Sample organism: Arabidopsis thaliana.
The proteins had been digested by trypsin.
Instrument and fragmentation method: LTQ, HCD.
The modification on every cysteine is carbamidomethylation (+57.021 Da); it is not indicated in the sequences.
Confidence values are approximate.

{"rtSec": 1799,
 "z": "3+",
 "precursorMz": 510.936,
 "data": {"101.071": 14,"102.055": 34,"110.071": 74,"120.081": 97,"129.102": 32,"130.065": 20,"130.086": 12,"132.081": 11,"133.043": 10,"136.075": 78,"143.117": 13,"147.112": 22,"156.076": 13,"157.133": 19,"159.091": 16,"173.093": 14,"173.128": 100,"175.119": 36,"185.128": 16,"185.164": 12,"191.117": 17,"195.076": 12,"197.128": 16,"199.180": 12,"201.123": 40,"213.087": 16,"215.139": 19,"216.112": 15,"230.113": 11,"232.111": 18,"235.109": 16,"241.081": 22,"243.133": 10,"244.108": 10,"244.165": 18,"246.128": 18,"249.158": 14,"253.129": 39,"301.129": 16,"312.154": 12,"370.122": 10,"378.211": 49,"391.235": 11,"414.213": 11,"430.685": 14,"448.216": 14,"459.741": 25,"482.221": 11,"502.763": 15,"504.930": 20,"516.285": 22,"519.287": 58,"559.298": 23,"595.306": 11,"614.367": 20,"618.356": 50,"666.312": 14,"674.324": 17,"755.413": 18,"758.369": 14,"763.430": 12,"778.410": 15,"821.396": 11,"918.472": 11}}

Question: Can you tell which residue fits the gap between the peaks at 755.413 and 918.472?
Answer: It works out to 163.059, which fits tyrosine (Y) (residue mass 163.063).

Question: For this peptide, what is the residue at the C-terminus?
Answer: Arginine (R)

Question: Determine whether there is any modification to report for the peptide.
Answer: Modifications to report: none.

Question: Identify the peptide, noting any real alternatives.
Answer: QEEIIYHVGSSLR
Certainty: 99%

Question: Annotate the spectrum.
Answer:
y(1)+ +R	175.12
y(5)+	519.29
y(6)+ +V	618.36
y(7)+ +H	755.41
y(7)++	378.21
y(8)+ +Y	918.47
y(8)++	459.74
y(9)++ +I	516.29
b(2)-NH3+	241.08
b(3)-NH3+	370.12
b(4)-H2O+	482.22
b(5)-H2O+	595.31
b(6)-H2O+	758.37
b(7)-H2O++	448.22
a(1)+	101.07
a(2)+	230.11
parent-H2O+++	504.93
int IYH	414.21
imm E	102.06
imm H	110.07
imm Y	136.08

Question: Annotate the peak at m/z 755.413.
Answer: m/z 755.413 is due to y(7)+, that is, the last 7 residues (HVGSSLR), charge 1+.